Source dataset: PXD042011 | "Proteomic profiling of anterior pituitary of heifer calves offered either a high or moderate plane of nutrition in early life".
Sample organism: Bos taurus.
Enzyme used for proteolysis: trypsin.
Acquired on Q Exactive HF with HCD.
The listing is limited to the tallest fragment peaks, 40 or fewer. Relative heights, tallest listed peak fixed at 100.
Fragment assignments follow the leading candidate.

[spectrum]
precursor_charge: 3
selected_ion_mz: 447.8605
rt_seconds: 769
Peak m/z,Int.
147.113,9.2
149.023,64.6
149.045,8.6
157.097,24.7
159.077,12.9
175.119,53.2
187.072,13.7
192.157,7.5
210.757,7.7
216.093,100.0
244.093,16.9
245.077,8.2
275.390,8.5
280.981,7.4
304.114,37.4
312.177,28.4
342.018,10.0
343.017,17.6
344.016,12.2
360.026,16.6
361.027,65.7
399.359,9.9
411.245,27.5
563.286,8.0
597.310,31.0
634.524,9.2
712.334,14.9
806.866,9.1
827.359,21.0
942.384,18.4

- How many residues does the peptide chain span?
  13 residues in total.

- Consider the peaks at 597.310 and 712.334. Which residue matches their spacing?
  A difference of 115.024 is observed; it matches aspartate (D), residue mass 115.027.

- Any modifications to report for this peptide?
  Nope.

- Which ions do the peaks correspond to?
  {"y1 +R": 175.119, "y2 +H": 312.177, "y3 +V": 411.245, "y5 +GE": 597.310, "y6 +D": 712.334, "y7 +D": 827.359, "y8 +D": 942.384, "b2 +GV": 157.097, "GGE internal": 244.093}

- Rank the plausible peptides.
  GVGGEDDDGEVHR
Chance of being right: 0.99

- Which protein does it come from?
  Tumor protein p53-inducible protein 11 (TP53I11, Q0VCQ8), residues 29 to 41.

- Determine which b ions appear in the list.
  b2.